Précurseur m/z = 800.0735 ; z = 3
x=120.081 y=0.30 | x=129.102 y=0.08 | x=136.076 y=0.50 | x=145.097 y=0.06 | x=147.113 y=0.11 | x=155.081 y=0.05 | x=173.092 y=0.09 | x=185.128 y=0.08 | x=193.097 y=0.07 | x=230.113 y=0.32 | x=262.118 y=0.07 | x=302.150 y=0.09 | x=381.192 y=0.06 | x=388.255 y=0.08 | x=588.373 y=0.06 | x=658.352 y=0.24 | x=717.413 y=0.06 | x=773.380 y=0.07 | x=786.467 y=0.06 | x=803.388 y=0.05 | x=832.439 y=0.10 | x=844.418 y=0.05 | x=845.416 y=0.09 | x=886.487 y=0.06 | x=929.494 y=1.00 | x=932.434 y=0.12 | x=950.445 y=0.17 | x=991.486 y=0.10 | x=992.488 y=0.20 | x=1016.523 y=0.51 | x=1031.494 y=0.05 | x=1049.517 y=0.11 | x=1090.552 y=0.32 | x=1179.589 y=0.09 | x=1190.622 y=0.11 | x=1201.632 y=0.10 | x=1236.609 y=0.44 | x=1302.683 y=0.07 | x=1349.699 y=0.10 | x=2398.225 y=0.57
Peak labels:
- y(1), 147.113
- y(3), 388.255
- y(5), 588.373
- y(6), 717.413
- y(7), 832.439
- y(8), 929.494
- y(9), 1016.523
- y(10), 1179.589
- y(11), 1236.609
- y(12), 1349.699
- b(2), 173.092
- b(9), 950.445
- b(10), 1049.517
- y(1)-H2O, 129.102
- b(2)-H2O, 155.081
- b(3)-H2O, 302.150
- b(8)-H2O, 803.388
- b(9)-H2O, 932.434
- b(10)-H2O, 1031.494
- a(2), 145.097
- immonium F, 120.081
- immonium Y, 136.076
Match: ATFASTELEVLGYSPDESILQK, almost certain
Share of listed intensity explained: 61%; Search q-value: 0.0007; Order not fixed by the main ion series: A1-T2, F3-E9, S18-I19, L20-Q21

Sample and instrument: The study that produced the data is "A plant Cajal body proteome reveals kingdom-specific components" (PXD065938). This one is from Nicotiana benthamiana. The peptides come from proteins digested with trypsin. Fragments with a clear isotope pattern were recalculated as singly charged ions.